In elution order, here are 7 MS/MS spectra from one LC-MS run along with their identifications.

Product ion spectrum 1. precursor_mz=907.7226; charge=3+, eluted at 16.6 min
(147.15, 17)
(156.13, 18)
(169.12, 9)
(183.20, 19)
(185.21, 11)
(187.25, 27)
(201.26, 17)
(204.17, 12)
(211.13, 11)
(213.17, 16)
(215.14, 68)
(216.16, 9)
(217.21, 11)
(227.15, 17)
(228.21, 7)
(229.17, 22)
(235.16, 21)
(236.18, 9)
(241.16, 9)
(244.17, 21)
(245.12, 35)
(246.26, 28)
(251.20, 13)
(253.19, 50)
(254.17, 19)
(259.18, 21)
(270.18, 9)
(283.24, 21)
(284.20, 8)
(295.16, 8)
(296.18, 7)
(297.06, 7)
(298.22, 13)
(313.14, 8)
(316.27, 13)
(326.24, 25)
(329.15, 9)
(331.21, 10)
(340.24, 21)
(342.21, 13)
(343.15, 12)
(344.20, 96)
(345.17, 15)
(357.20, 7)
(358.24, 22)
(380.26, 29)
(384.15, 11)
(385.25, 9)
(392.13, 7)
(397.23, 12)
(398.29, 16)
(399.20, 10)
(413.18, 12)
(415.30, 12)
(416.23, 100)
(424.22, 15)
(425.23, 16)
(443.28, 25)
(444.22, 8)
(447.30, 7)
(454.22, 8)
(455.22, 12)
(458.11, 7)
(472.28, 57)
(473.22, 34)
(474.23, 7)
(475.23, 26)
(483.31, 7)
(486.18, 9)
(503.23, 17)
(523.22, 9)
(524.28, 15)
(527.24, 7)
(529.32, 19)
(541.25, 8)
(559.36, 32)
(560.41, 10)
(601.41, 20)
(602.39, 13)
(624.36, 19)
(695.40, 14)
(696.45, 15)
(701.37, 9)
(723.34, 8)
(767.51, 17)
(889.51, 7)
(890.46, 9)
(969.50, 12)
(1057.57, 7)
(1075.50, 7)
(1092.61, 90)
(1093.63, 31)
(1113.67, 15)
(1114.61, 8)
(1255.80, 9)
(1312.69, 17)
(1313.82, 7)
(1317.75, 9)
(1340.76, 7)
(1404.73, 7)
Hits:
- VDEVEEVDQSADSGM[Oxidation]GSSDAHSPEVK via the M+1 peak, 99%
Modifications: oxidation on M15 | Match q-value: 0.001 | Order not fixed by the main ion series: V1-D2, V7-D12, G14-M15, G16-S17, S18-D19, P23-E24
Fragment assignments:
- 147.15: y1
- 187.25: a2
- 215.14: b2
- 229.17: y2-NH3
- 246.26: y2
- 316.27: a3
- 344.20: b3
- 357.20: y3-H2O
- 358.24: y3-NH3
- 415.30: a4
- 425.23: b4-H2O
- 443.28: b4
- 444.22: b4 13C
- 454.22: y4-H2O
- 472.28: y4
- 541.25: y5-H2O
- 559.36: y5
- 560.41: y5 13C
- 696.45: y6
- 701.37: b6
- 767.51: y7
- 969.50: y9
- 1113.67: y11
- 1114.61: y11 13C
- 1317.75: y13
- 1404.73: y14

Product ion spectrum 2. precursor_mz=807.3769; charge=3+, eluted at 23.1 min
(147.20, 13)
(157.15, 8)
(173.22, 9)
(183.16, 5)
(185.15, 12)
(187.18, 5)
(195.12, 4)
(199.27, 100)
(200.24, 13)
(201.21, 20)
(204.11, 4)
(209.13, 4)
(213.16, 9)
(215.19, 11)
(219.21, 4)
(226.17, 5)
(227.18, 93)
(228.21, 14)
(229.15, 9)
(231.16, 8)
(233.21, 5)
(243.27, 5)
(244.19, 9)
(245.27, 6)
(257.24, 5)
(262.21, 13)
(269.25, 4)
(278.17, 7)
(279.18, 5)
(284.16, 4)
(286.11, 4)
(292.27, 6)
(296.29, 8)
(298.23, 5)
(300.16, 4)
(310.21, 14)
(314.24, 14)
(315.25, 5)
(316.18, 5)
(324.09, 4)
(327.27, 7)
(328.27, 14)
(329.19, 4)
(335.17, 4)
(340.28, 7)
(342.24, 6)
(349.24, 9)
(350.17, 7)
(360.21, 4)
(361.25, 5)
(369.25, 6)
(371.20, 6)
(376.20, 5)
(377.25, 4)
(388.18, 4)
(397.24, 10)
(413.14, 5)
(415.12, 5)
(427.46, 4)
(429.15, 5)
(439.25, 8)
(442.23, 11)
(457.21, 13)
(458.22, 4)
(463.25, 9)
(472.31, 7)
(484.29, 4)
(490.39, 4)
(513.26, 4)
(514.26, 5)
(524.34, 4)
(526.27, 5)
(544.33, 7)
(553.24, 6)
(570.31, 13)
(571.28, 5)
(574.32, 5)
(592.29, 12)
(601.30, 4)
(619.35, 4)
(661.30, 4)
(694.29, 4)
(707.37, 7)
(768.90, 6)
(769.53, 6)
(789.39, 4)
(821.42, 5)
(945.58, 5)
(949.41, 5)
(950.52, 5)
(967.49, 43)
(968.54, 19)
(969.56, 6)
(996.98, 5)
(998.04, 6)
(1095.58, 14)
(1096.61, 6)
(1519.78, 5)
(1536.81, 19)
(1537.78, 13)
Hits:
- LIISPETEPDNDKPYDENSDK via the M+1 peak, 99%
Modifications: none | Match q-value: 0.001 | Order not fixed by the main ion series: E6-E8, P9-K13, P14-Y15
Fragment assignments:
- 147.20: y1
- 199.27: a2
- 227.18: b2
- 244.19: y2-H2O
- 262.21: y2
- 340.28: b3
- 349.24: y3
- 427.46: b4
- 442.23: y11^3+ or b8^2+
- 463.25: y4
- 484.29: y8^2+
- 524.34: b5
- 574.32: y5-H2O
- 592.29: y5
- 707.37: y6
- 768.90: y13^2+
- 949.41: y8-H2O
- 967.49: y8
- 968.54: y8 13C
- 996.98: y17^2+
- 1095.58: y9 or b10
- 1536.81: y13
- 1537.78: y13 13C

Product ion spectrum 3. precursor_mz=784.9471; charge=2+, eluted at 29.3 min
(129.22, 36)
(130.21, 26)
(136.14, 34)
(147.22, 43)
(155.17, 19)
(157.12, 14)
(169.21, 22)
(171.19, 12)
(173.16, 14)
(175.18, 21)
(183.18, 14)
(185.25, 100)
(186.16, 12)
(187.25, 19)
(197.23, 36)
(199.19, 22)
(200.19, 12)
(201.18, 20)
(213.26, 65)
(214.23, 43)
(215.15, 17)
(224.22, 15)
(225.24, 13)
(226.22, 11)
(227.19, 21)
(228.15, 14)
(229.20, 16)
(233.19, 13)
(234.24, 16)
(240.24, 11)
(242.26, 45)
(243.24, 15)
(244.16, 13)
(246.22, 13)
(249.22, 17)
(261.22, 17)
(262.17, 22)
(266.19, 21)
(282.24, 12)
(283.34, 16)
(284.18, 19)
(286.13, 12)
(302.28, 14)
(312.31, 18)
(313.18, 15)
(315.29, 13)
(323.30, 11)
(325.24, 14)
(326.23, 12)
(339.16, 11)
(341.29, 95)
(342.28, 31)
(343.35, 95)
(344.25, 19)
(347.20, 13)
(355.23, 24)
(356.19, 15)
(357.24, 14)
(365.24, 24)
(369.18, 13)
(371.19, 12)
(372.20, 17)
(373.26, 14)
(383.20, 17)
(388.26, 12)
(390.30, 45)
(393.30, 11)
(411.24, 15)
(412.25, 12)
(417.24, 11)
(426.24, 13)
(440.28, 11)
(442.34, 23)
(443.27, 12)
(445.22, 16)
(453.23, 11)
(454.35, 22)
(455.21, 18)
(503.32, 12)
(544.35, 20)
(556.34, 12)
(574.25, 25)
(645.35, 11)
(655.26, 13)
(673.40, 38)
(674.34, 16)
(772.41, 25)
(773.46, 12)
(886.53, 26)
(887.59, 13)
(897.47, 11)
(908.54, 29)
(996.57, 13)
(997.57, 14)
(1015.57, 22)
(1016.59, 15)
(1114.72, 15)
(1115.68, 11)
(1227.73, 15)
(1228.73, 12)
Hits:
- VIQLVEGSHYVPVK via the M+1 peak, 99%
Modifications: none | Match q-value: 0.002 | Order not fixed by the main ion series: V1-I2, G7-Y10
Fragment assignments:
- 129.22: y1-H2O
- 136.14: immonium Y
- 147.22: y1
- 185.25: a2
- 213.26: b2
- 229.20: y2-NH3
- 246.22: y2
- 323.30: b3-H2O
- 325.24: y3-H2O
- 341.29: b3
- 343.35: y3
- 442.34: y4
- 454.35: b4
- 886.53: y8
- 887.59: y8 13C
- 997.57: y9-H2O
- 1015.57: y9
- 1016.59: y9 13C
- 1114.72: y10
- 1115.68: y10 13C
- 1227.73: y11
- 1228.73: y11 13C

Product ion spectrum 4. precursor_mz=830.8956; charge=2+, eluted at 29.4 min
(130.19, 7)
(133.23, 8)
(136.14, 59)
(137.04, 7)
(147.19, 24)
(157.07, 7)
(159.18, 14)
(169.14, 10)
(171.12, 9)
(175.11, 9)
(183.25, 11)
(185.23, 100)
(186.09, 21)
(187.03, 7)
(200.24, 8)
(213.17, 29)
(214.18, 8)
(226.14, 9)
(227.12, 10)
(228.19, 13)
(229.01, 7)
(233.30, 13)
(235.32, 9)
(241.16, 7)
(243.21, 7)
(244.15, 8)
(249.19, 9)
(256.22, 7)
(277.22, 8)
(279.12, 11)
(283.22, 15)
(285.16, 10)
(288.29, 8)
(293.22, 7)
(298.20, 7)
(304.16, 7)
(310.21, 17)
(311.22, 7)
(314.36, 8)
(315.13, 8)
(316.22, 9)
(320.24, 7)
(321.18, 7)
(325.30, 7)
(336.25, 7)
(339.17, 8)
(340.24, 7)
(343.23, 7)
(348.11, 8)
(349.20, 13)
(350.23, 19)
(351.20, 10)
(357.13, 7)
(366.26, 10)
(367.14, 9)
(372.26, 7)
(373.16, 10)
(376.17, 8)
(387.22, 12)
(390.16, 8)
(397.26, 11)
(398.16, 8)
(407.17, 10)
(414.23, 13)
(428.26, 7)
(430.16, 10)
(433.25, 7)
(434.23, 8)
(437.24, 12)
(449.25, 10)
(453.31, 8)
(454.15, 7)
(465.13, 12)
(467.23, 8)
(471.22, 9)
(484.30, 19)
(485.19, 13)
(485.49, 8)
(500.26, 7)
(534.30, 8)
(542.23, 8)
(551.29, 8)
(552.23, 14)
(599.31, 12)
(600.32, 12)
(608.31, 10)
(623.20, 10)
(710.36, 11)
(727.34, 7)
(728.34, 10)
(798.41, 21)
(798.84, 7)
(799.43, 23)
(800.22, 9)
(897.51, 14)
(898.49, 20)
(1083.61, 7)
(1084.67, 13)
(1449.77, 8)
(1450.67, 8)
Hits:
- VLN[Deamidated]SYWVAQDSSYK, 85%
- VLNSYWVAQ[Deamidated]DSSYK, 10%
Modifications: deamidation on N3 | Precursor mass error: -0.8 ppm | Order not fixed by the main ion series: V1-L2, N3-Y5, S11-Y13
Fragment assignments (best match):
- 130.19: y1-NH3
- 136.14: immonium Y
- 147.19: y1
- 159.18: immonium W
- 185.23: a2
- 213.17: b2
- 293.22: y2-NH3
- 310.21: y2 or b3-H2O
- 387.22: a4
- 397.26: y3 or b4-H2O
- 449.25: y8^2+
- 467.23: y4-NH3
- 484.30: y4
- 542.23: y9^2+
- 599.31: y5
- 710.36: y6-NH3
- 727.34: y6
- 798.41: y7
- 897.51: y8
- 1083.61: y9

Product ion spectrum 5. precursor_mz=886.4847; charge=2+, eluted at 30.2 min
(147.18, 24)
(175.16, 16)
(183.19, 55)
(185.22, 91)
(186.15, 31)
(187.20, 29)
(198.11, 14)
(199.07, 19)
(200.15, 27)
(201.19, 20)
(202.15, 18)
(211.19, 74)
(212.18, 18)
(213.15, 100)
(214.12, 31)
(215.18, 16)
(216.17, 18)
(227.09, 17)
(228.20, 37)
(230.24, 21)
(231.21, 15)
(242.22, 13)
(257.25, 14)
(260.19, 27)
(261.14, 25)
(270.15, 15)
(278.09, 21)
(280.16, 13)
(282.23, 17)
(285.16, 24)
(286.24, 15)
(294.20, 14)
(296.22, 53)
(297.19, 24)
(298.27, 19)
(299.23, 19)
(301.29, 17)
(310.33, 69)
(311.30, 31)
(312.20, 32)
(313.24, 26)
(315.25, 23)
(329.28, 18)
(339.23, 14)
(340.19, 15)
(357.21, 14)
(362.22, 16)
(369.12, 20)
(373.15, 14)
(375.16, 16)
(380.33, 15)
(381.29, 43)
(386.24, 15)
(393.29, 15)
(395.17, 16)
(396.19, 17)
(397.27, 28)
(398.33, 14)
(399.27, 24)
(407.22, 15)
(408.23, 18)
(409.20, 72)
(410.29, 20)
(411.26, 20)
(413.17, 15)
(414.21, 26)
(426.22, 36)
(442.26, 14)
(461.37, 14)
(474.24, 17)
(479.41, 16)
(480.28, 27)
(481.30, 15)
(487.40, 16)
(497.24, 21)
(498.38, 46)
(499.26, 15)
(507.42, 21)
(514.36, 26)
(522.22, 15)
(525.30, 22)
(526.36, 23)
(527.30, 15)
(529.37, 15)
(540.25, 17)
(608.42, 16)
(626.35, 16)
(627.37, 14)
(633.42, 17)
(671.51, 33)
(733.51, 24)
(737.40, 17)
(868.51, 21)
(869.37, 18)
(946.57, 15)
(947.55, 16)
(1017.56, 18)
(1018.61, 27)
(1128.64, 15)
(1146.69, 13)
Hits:
- IVVSNLQANVTQEDIK via the M+1 peak, 99%
Modifications: none | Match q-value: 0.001 | Order not fixed by the main ion series: I1-V2, N5-L6, N9-V10, T11-E13
Fragment assignments:
- 147.18: y1
- 185.22: a2
- 213.15: b2
- 242.22: y2-H2O
- 260.19: y2
- 294.20: b3-H2O
- 312.20: b3
- 357.21: y3-H2O
- 375.16: y3
- 381.29: b4-H2O
- 399.27: b4
- 608.42: b6-H2O
- 626.35: b6
- 733.51: y6
- 737.40: b7-NH3
- 946.57: y8
- 1017.56: y9

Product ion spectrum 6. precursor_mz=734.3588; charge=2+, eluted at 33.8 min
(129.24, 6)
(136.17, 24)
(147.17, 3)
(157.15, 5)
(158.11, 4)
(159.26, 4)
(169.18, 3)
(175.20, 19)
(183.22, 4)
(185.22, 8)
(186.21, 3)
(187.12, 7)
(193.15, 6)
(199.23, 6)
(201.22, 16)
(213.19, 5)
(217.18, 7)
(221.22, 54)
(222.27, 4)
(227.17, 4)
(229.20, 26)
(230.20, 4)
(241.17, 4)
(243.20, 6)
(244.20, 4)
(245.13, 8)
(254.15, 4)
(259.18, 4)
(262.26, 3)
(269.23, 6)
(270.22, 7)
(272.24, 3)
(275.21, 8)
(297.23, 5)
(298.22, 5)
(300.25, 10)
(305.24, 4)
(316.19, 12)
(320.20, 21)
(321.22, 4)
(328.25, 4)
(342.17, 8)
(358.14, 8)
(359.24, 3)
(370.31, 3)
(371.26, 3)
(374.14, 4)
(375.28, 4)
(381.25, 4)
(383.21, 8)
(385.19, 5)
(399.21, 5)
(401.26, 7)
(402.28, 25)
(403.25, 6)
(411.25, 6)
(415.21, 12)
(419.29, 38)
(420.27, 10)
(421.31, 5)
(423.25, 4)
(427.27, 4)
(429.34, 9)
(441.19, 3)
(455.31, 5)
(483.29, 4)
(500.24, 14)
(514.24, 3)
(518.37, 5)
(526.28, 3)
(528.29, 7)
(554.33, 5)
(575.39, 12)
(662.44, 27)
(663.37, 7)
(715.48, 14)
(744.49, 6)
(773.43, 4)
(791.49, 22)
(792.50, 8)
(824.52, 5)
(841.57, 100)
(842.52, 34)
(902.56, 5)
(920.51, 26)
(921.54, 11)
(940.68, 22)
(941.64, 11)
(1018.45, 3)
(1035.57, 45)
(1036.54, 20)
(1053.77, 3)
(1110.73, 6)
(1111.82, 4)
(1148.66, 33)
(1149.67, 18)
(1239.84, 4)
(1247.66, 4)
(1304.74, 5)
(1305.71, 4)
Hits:
- YGVLDEESGVPFR, 99%
Modifications: none | Precursor mass error: -0.8 ppm | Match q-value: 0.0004 | Order not fixed by the main ion series: P11-F12
Fragment assignments:
- 157.15: y1-H2O
- 175.20: y1
- 193.15: a2
- 221.22: b2
- 305.24: y2-NH3
- 320.20: b3
- 401.26: y3-H2O
- 402.28: y3-NH3
- 403.25: y3-NH3 13C
- 415.21: b4-H2O
- 419.29: y3
- 420.27: y3 13C
- 518.37: y4
- 575.39: y5
- 662.44: y6
- 663.37: y6 13C
- 773.43: y7-H2O
- 791.49: y7
- 792.50: y7 13C
- 902.56: y8-H2O
- 920.51: y8
- 921.54: y8 13C
- 1035.57: y9
- 1036.54: y9 13C
- 1148.66: y10
- 1149.67: y10 13C
- 1247.66: y11
- 1304.74: y12
- 1305.71: y12 13C

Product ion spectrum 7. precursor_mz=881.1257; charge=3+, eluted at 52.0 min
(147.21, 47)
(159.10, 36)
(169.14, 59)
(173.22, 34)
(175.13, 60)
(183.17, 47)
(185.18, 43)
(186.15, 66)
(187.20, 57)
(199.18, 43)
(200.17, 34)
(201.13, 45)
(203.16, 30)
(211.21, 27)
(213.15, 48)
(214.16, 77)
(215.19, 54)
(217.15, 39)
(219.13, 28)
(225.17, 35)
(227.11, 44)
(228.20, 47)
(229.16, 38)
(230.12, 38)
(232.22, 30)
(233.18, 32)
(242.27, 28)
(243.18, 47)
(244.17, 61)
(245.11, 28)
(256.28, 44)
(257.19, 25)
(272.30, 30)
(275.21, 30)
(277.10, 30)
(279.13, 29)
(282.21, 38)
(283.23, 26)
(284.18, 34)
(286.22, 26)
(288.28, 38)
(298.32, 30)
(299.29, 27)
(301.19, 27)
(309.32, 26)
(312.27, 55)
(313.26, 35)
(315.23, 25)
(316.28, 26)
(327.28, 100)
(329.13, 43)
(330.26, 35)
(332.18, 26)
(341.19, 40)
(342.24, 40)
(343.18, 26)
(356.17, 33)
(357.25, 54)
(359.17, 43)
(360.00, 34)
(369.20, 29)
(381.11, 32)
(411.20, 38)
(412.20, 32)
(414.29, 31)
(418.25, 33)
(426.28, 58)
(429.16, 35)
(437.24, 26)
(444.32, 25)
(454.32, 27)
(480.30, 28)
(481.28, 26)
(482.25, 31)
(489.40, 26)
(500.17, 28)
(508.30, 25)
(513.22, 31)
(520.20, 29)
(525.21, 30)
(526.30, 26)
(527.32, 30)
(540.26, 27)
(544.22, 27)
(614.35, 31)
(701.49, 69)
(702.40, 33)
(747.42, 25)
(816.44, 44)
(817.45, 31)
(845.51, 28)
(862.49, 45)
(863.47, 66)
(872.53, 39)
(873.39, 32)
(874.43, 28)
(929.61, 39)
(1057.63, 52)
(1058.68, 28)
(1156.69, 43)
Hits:
- NVLVVVSPFDDSNVVQIDSPVWGR, 99%
Modifications: none | Precursor mass error: +0.2 ppm | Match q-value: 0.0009 | Order not fixed by the main ion series: N1-V2, V5-V14, P20-V21
Fragment assignments:
- 159.10: immonium W
- 175.13: y1
- 186.15: a2
- 214.16: b2
- 232.22: y2
- 309.32: b3-H2O
- 327.28: b3
- 418.25: y3
- 426.28: b4
- 508.30: b5-NH3
- 614.35: y5
- 701.49: y6
- 702.40: y6 13C
- 816.44: y7
- 929.61: y8
- 1057.63: y9
- 1058.68: y9 13C
- 1156.69: y10

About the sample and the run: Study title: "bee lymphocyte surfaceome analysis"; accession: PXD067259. Taxonomy: Apis mellifera. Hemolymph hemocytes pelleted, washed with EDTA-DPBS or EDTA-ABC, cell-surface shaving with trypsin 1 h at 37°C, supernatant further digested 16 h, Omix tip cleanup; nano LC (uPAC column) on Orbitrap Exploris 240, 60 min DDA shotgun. Recorded for this sample: material: hemocytes; extract: cell-surface tryptic shaving peptides. The peptides result from digestion with trypsin. These are HCD spectra acquired on Orbitrap Exploris 240. Expect fragment mass errors of up to 0.5 m/z.